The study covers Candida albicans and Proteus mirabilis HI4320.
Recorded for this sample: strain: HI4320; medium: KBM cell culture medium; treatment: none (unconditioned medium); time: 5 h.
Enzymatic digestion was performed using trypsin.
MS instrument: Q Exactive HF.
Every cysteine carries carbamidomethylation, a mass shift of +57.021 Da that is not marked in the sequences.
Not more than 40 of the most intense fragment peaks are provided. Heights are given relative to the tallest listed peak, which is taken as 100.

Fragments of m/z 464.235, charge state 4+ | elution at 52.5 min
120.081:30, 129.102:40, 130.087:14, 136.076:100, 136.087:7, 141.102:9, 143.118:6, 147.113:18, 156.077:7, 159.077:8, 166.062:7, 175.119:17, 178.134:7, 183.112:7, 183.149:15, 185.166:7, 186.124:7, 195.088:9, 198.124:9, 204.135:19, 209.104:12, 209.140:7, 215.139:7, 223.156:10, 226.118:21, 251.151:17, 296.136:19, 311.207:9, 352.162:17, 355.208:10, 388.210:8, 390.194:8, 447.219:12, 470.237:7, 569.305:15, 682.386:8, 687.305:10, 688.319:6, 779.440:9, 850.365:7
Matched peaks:
y1-H2O: 129.102
y1-NH3: 130.087
imm. Y: 136.076
y1: 147.113
b2: 159.077
b3: 296.136
internal VDH: 352.162
y3: 355.208
y4: 470.237
y5: 569.305
y6: 682.386
b6: 687.305
y7: 779.440
b7: 850.365
Rank 1: TGHYLDYPQPIVDHAK - almost certain, 99%
Modified residues: none; Molecular formula: C85H124N22O25; Share of listed intensity explained: 50%; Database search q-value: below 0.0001; Protein: Deoxyribodipyrimidine photo-lyase (phrB, B4F185); Species: Proteus mirabilis; Neutral mass: 1852.911 Da; Order taken from the database: T1-G2, Y4-D6, P8-Q9, H14-A15